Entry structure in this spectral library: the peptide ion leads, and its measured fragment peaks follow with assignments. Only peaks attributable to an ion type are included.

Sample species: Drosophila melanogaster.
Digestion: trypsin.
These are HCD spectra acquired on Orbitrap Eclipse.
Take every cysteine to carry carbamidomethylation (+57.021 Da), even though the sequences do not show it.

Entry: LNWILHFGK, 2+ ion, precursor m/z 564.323
> MZ: 900.508 int: 14 annotation: y7
> MZ: 714.429 int: 11 annotation: y6
> MZ: 601.345 int: 15 annotation: y5
> MZ: 584.314 int: 5 annotation: y5-NH3
> MZ: 488.261 int: 12 annotation: y4
> MZ: 414.213 int: 6 annotation: b3
> MZ: 351.203 int: 9 annotation: y3
> MZ: 228.134 int: 14 annotation: b2
> MZ: 211.108 int: 6 annotation: b2-NH3
> MZ: 159.092 int: 100 annotation: W immonium
> MZ: 129.102 int: 9 annotation: y1-H2O
> MZ: 120.081 int: 8 annotation: F immonium
Estimated probability: 0.99

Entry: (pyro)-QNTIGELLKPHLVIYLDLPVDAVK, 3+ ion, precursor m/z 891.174
> MZ: 1691.974 int: 21 annotation: y15
> MZ: 1457.862 int: 10 annotation: y13
> MZ: 1344.775 int: 32 annotation: y12
> MZ: 1327.742 int: 8 annotation: b12
> MZ: 1245.708 int: 65 annotation: y11
> MZ: 1214.652 int: 25 annotation: b11
> MZ: 1132.624 int: 85 annotation: y10
> MZ: 1116.651 int: 36 annotation: y20²⁺
> MZ: 1023.614 int: 12 annotation: y18²⁺
> MZ: 969.560 int: 41 annotation: y9
> MZ: 966.034 int: 32 annotation: b17²⁺
> MZ: 910.536 int: 16 annotation: y16²⁺
> MZ: 856.476 int: 59 annotation: y8
> MZ: 852.451 int: 14 annotation: b8
> MZ: 846.989 int: 11 annotation: y15²⁺ isotope
> MZ: 846.488 int: 6 annotation: y15²⁺
> MZ: 770.447 int: 28 annotation: b14²⁺
> MZ: 741.449 int: 43 annotation: y7
> MZ: 739.360 int: 29 annotation: b7
> MZ: 713.905 int: 71 annotation: b13²⁺
> MZ: 664.370 int: 50 annotation: b12²⁺
> MZ: 628.366 int: 65 annotation: y6
> MZ: 626.277 int: 36 annotation: b6
> MZ: 607.829 int: 100 annotation: b11²⁺
> MZ: 497.234 int: 23 annotation: b5
> MZ: 482.259 int: 7 annotation: b9-NH3²⁺
> MZ: 476.297 int: 8 annotation: LKPH internal
> MZ: 447.270 int: 12 annotation: PHLV internal
> MZ: 440.213 int: 43 annotation: b4
> MZ: 432.245 int: 8 annotation: y4
> MZ: 422.203 int: 12 annotation: b4-H2O
> MZ: 412.218 int: 34 annotation: a4
> MZ: 383.192 int: 15 annotation: PVDA internal
> MZ: 348.202 int: 6 annotation: PHL internal
> MZ: 327.129 int: 43 annotation: b3
> MZ: 317.217 int: 13 annotation: y3
> MZ: 312.155 int: 22 annotation: PVD internal
> MZ: 309.119 int: 8 annotation: b3-H2O
> MZ: 300.155 int: 22 annotation: IGE internal
> MZ: 299.135 int: 8 annotation: a3
> MZ: 277.154 int: 7 annotation: IY internal
> MZ: 249.159 int: 8 annotation: IY-CO internal
> MZ: 235.118 int: 14 annotation: PH internal
> MZ: 207.123 int: 8 annotation: PH-CO internal
Estimated probability: 0.99

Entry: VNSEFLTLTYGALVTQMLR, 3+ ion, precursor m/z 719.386
> MZ: 1252.671 int: 15 annotation: y11
> MZ: 1151.624 int: 24 annotation: y10
> MZ: 988.558 int: 71 annotation: y9
> MZ: 931.537 int: 27 annotation: y8
> MZ: 860.499 int: 36 annotation: y7
> MZ: 773.382 int: 15 annotation: b7-H2O
> MZ: 747.416 int: 92 annotation: y6
> MZ: 690.345 int: 15 annotation: b6
> MZ: 648.348 int: 100 annotation: y5
> MZ: 577.260 int: 10 annotation: b5
> MZ: 547.301 int: 10 annotation: y4
> MZ: 419.243 int: 15 annotation: y3
> MZ: 288.203 int: 12 annotation: y2
> MZ: 215.139 int: 18 annotation: LT internal
> MZ: 214.118 int: 21 annotation: b2
> MZ: 201.123 int: 13 annotation: VT internal
> MZ: 187.143 int: 15 annotation: LT-CO internal
> MZ: 175.118 int: 15 annotation: y1
Estimated probability: 0.99

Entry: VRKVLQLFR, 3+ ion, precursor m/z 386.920
> MZ: 676.413 int: 22 annotation: y5
> MZ: 659.385 int: 7 annotation: y5-NH3
> MZ: 596.423 int: 12 annotation: b5
> MZ: 568.429 int: 12 annotation: a5
> MZ: 563.330 int: 79 annotation: y4
> MZ: 546.303 int: 74 annotation: y4-NH3
> MZ: 545.321 int: 11 annotation: y4-H2O
> MZ: 483.339 int: 34 annotation: b4
> MZ: 465.329 int: 11 annotation: b4-H2O
> MZ: 455.345 int: 46 annotation: a4
> MZ: 435.271 int: 100 annotation: y3
> MZ: 418.244 int: 7 annotation: y3-NH3
> MZ: 384.272 int: 50 annotation: b3
> MZ: 381.244 int: 10 annotation: prec-NH3³⁺
> MZ: 322.187 int: 59 annotation: y2
> MZ: 305.160 int: 36 annotation: y2-NH3
> MZ: 298.716 int: 7 annotation: b5²⁺
> MZ: 256.177 int: 20 annotation: b2
> MZ: 242.174 int: 14 annotation: b4²⁺
> MZ: 242.150 int: 8 annotation: LQ internal
> MZ: 239.150 int: 30 annotation: b2-NH3
> MZ: 233.168 int: 35 annotation: b4-H2O²⁺
> MZ: 214.155 int: 7 annotation: LQ-CO internal
> MZ: 175.119 int: 78 annotation: y1
> MZ: 158.092 int: 18 annotation: y1-NH3
> MZ: 120.081 int: 63 annotation: b2-NH3²⁺
> MZ: 112.087 int: 8 annotation: R-NH3 immonium
Estimated probability: 0.99

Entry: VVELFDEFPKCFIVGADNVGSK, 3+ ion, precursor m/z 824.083
> MZ: 1491.759 int: 32 annotation: y14
> MZ: 1266.612 int: 22 annotation: y12
> MZ: 1136.552 int: 31 annotation: y20²⁺
> MZ: 1127.550 int: 9 annotation: y20-H2O²⁺
> MZ: 1106.581 int: 15 annotation: y11
> MZ: 1072.029 int: 15 annotation: y19²⁺
> MZ: 1015.486 int: 23 annotation: y18²⁺
> MZ: 959.511 int: 23 annotation: y10
> MZ: 942.455 int: 13 annotation: y17²⁺ isotope
> MZ: 941.951 int: 8 annotation: y17²⁺
> MZ: 853.440 int: 17 annotation: b14-H2O²⁺
> MZ: 846.430 int: 78 annotation: y9
> MZ: 819.918 int: 8 annotation: y15²⁺
> MZ: 747.363 int: 100 annotation: y8
> MZ: 746.386 int: 22 annotation: y14²⁺
> MZ: 745.406 int: 18 annotation: PKCFIV internal
> MZ: 690.342 int: 15 annotation: y7
> MZ: 646.338 int: 20 annotation: PKCFI internal
> MZ: 619.305 int: 14 annotation: y6
> MZ: 533.254 int: 11 annotation: FPKC internal
> MZ: 505.228 int: 8 annotation: ELFD internal
> MZ: 504.277 int: 19 annotation: y5
> MZ: 441.270 int: 9 annotation: b4
> MZ: 392.145 int: 12 annotation: FDE internal
> MZ: 390.235 int: 9 annotation: y4
> MZ: 328.187 int: 42 annotation: b3
> MZ: 310.158 int: 9 annotation: y6²⁺
> MZ: 291.167 int: 24 annotation: y3
> MZ: 243.133 int: 10 annotation: EL internal
> MZ: 234.145 int: 10 annotation: y2
> MZ: 229.118 int: 10 annotation: VE internal
> MZ: 228.134 int: 12 annotation: VGA internal
> MZ: 226.155 int: 22 annotation: PK internal
> MZ: 215.139 int: 17 annotation: EL-CO internal
> MZ: 201.123 int: 25 annotation: VE-CO internal
> MZ: 199.144 int: 57 annotation: b2
> MZ: 171.149 int: 72 annotation: a2
Estimated probability: 0.99